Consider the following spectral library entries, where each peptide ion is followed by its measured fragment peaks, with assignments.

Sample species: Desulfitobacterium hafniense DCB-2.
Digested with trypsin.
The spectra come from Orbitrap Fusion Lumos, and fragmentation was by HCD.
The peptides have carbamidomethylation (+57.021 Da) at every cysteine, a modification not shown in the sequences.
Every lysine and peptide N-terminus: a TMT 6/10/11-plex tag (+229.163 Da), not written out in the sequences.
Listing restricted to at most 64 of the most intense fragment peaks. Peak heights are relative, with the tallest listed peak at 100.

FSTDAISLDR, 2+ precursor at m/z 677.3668
102.055 -> 6
110.072 -> 33
116.071 -> 6
120.081 -> 11 <F immonium>
136.076 -> 13
138.055 -> 6
158.093 -> 8 <y1-NH3>
167.082 -> 6
173.150 -> 7
175.119 -> 37 <y1>
176.160 -> 6
178.249 -> 21
178.256 -> 27
181.097 -> 6
186.113 -> 7
188.160 -> 6
219.081 -> 6
230.171 -> 100 <tag ion>
230.178 -> 6
245.096 -> 8
253.094 -> 5
273.120 -> 8 <y2-NH3>
282.121 -> 6
286.104 -> 5
310.116 -> 8
315.261 -> 6
349.244 -> 6 <a1>
376.277 -> 38
377.240 -> 5 <b1>
400.277 -> 8
458.283 -> 6
463.309 -> 6
464.272 -> 6 <b2>
475.346 -> 11
496.224 -> 6
501.325 -> 6
504.337 -> 14
505.320 -> 12
523.217 -> 16
529.321 -> 9
564.308 -> 6
588.358 -> 5
598.341 -> 7
602.373 -> 29
616.352 -> 31
618.424 -> 11
624.292 -> 5
674.385 -> 20 <y6>
680.348 -> 26 <b4>
687.426 -> 11
715.420 -> 20
730.504 -> 14
731.509 -> 14
751.387 -> 14 <b5>
777.437 -> 5
786.459 -> 29
830.578 -> 8
869.495 -> 5
933.493 -> 14 <b7-H2O>
951.497 -> 5 <b7>
977.492 -> 9 <y9>
1195.597 -> 11
1196.599 -> 11
1199.604 -> 5
Confidence in the match: 99%